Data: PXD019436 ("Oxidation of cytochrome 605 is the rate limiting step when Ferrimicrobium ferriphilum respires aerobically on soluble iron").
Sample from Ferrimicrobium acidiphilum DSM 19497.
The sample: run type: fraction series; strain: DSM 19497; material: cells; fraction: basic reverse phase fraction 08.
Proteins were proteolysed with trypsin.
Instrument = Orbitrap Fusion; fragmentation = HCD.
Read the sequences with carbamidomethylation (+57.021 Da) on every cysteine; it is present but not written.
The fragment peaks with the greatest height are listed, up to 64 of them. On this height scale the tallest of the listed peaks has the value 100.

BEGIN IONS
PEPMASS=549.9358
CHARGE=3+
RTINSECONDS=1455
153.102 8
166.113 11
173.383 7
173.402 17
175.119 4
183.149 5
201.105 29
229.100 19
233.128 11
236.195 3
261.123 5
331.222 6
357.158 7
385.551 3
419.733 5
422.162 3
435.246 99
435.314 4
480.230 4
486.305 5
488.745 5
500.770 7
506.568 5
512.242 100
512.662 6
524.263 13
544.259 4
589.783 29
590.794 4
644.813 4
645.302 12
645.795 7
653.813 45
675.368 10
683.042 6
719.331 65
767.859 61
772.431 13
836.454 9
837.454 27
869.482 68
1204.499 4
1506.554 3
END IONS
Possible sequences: {"IPMQMASGSEGIDRR": "99%"}
Modifications: none
Chemical formula: C66H114N22O23S2
Precursor mass error: -0.8 ppm
Explained intensity: 49%
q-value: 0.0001
Source protein: Cobalt-precorrin-2 C(20)-methyltransferase (cbiL, A0A0D8FVT0)
Residues: 65-79
Taxon: Ferrimicrobium acidiphilum
Precursor neutral mass: 1646.786 Da
Ions assigned: {"166.113": "y2++", "175.119": "y1", "183.149": "a2", "331.222": "y2", "357.158": "internal-PMQ", "480.230": "y9-NH3++", "488.745": "y9++", "512.242": "y14+++", "524.263": "y10++", "544.259": "parent-NH3+++", "589.783": "y11++", "644.813": "y12-H2O++", "645.302": "y12-NH3++", "653.813": "y12++", "719.331": "y13++", "767.859": "y14++"}